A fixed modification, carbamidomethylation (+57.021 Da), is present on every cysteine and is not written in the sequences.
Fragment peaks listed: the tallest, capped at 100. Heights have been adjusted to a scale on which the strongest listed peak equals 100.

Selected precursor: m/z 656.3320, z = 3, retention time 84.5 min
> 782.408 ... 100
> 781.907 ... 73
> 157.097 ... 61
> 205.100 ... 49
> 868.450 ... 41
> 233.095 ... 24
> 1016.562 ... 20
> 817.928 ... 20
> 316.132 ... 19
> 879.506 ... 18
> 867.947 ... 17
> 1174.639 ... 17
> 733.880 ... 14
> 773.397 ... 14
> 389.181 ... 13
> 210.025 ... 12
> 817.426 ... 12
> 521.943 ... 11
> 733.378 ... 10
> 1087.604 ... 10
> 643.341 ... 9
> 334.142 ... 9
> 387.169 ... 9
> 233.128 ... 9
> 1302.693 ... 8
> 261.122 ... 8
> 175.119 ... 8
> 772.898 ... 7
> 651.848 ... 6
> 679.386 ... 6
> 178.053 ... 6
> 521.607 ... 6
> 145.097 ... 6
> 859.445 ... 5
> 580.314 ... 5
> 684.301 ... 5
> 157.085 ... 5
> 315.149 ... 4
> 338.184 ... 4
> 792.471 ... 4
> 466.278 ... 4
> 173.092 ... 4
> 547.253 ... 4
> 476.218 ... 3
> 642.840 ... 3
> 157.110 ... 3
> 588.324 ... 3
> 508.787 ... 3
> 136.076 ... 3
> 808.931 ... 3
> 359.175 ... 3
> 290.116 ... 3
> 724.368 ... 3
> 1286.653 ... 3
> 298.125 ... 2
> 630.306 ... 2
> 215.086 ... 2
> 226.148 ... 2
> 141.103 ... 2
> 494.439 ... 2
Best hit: TMTAPYQSAHSLVNKYR
Certainty: confident, 99%
PTMs: none
Precursor mass error: +0.6 ppm
Bond coverage: 15 of 16
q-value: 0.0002
Neutral mass: 1965.974 Da
Assignments: 782.408: y13++ M+1, 781.907: y13++, 205.100: a2, 233.095: b2, 1016.562: y8, 817.928: y14++ M+1, 316.132: b3-H2O, 879.506: y7, 867.947: y15++, 1174.639: y10, 733.880: y12++ M+1, 773.397: y13-NH3++, 389.181: PYQ internal, 817.426: y14++, 733.378: y12++, 1087.604: y9, 643.341: y11-NH3++, 334.142: b3, 387.169: b4-H2O, 233.128: PY-CO internal, 1302.693: y11, 261.122: PY internal, 175.119: y1, 772.898: y13-H2O++, 651.848: y11++, 679.386: y5, 145.097: TA-CO internal, 859.445: y15-NH3++, 580.314: y4, 338.184: y2, 792.471: y6, 466.278: y3, 173.092: TA internal, 547.253: PYQSA internal, 642.840: y11-H2O++, 157.110: y1-H2O, 508.787: y8++, 136.076: Imm-Y, 724.368: y12-H2O++, 215.086: b2-H2O

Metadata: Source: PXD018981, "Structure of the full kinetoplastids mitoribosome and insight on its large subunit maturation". The study's record names Leishmania tarentolae and Trypanosoma cruzi cruzi. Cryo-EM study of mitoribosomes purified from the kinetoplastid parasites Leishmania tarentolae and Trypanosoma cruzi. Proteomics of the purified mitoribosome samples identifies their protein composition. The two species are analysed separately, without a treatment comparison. The protein sample was treated with trypsin for digestion. Run on Q Exactive.